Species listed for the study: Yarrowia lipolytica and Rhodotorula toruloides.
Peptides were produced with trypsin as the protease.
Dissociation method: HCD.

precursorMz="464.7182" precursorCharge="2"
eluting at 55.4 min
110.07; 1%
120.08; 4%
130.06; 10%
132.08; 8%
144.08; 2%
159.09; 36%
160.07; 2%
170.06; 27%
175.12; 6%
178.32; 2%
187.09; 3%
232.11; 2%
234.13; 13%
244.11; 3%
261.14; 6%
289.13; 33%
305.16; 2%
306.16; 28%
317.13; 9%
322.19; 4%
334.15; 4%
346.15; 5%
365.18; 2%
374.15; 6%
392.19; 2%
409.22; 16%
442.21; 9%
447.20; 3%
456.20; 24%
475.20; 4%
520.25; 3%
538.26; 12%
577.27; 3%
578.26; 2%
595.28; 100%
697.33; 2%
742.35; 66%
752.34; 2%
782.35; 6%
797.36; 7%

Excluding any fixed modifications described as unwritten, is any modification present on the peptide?
No, nothing to report.

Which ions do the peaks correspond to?
y1 +R = 175.12, y2 +F = 322.19, y3 +S = 409.22, y4 +E = 538.26, y5 +G = 595.28, y6 +F = 742.35, b2 +WF = 334.15, y2-NH3 = 305.16, y3-NH3 = 392.19, y4-H2O = 520.25, y5-H2O = 577.27, y5-NH3 = 578.26, a2 = 306.16, p-NH3 2+ = 456.20, immonium F = 120.08, immonium W = 159.09

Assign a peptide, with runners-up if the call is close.
- WFGESFR | 99%